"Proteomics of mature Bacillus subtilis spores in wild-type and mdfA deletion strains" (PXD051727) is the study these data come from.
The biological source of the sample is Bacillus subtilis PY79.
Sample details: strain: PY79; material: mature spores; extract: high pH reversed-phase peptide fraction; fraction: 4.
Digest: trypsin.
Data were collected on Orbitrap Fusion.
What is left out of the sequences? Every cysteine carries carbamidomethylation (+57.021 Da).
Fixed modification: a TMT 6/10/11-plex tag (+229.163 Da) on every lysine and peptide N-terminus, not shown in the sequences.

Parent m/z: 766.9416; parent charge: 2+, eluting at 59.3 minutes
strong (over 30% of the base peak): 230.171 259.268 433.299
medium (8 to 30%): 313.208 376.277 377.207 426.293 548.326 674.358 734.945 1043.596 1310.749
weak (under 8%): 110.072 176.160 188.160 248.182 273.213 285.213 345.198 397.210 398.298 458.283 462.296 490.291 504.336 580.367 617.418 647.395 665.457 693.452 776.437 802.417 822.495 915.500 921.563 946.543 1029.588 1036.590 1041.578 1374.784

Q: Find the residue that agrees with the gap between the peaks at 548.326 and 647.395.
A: The match is valine (V): gap 99.069, residue mass 99.068.

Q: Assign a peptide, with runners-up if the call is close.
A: M[Oxidation]LPGLEVDGK, 0.99

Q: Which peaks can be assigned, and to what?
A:
376.277	y1
433.299	y2
548.326	y3
647.395	y4
776.437	y5
946.543	y7
1043.596	y8
377.207	b1
490.291	b2
426.293	b2-CH4SO
580.367	b4-CH4SO
693.452	b5-CH4SO
822.495	b6-CH4SO
921.563	b7-CH4SO
1036.590	b8-CH4SO
462.296	a2
734.945	precursor-CH4SO 2+
397.210	int(PGLE)
230.171	tag ion

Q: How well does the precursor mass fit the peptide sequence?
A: Calculated m/z: 766.9416; error: +0.1 ppm.